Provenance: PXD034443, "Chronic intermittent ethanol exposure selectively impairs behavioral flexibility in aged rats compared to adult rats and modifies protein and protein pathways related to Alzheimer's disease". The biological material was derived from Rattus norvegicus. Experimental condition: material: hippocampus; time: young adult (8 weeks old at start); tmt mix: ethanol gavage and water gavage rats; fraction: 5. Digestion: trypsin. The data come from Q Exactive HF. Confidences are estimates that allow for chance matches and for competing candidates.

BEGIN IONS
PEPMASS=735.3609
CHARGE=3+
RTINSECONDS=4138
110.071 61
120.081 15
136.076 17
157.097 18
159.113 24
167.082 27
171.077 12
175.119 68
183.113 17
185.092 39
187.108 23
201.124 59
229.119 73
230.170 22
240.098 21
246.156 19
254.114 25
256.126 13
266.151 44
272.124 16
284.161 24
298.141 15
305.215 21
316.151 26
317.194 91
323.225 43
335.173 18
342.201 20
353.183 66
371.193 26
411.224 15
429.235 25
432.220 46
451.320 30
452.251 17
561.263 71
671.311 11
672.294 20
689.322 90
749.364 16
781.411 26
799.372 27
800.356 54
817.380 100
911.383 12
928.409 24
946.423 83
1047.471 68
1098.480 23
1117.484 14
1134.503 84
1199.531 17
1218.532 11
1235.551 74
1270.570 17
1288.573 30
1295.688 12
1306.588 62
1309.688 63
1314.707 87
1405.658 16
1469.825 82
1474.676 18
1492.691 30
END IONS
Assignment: LDLSPSVSVATSTEQQEDAAR
Assignment confidence: 99%
Mods: none
Formula: C90H150N26O38
Mass error: +0.2 ppm
Explained intensity: 70%
Cleavages seen: 17 of 20
Source protein: Serine/threonine-protein kinase MRCK beta (Cdc42bpb, Q7TT49)
Position in protein: 981-1001
Observed mass: 2203.061 Da
Order not shown by the fragments: L1-D2, P5-V7
Assigned peaks: y7 (817.380) | y3 (317.194) | y6 (689.322) | y10 (1134.503) | y8 (946.423) | y11 (1235.551) | b2 (229.119) | y5 (561.263) | y1 (175.119) | y9 (1047.471) | y12 (1306.588) | a2 (201.124) | y7-17 (800.356) | y4 (432.220) | internal-PSV-18 (266.151) | internal-SP (185.092) | y14 (1492.691) | y12-18 (1288.573) | internal-SP-18 (167.082) | y7-18 (799.372) | b8-18 (781.411) | internal-SPSV (371.193) | internal-DLS (316.151) | b4 (429.235) | internal-SPS-18 (254.114) | y8-18 (928.409) | internal-PSV (284.161) | internal-SV-28 (159.113) | internal-SV (187.108) | b3 (342.201) | y6-17 (672.294) | y2 (246.156) | y14-18 (1474.676) | internal-SP-28 (157.097) | internal-SPS (272.124) | y13 (1405.658) | b4-18 (411.224) | internal-DLS-18 (298.141) | y10-17 (1117.484) | y6-18 (671.311) | y11-17 (1218.532)